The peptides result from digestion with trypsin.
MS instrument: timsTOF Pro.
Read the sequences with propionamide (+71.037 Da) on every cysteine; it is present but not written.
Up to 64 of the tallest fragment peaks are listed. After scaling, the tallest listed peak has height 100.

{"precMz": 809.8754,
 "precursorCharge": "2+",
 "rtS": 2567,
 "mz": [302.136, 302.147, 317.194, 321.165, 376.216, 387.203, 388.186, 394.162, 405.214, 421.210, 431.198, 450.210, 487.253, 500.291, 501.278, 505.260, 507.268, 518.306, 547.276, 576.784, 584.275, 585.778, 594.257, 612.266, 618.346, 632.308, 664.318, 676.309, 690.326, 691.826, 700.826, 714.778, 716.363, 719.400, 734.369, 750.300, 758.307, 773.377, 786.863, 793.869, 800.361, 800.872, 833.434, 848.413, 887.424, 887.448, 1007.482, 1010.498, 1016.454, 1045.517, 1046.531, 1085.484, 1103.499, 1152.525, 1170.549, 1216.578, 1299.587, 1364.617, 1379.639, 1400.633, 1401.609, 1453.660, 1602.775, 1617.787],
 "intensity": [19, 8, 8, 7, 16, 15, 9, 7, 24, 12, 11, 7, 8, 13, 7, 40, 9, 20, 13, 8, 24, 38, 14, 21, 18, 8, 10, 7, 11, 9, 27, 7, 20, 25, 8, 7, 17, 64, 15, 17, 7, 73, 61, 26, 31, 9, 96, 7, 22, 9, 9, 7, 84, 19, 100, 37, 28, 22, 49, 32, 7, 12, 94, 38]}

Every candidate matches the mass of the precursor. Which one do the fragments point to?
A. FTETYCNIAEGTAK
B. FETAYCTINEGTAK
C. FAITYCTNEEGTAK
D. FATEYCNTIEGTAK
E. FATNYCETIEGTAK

Option: D; peptide: FATEYCNTIEGTAK.

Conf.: confident
Fragment annotation:
internal ATE 302.136
b3-H2O 302.147
y4 376.216
internal TEY 394.162
b4-H2O 431.198
y5-H2O 487.253
y5 505.260
a5 584.275
y10++ 585.778
b5-H2O 594.257
b5 612.266
y6 618.346
y12-H2O++ 691.826
y12++ 700.826
y7 719.400
parent-H2O++ 800.872
y8 833.434
y9 1007.482
y10-H2O 1152.525
y10 1170.549
y11 1299.587
y12 1400.633
b12 1401.609
y13-H2O 1453.660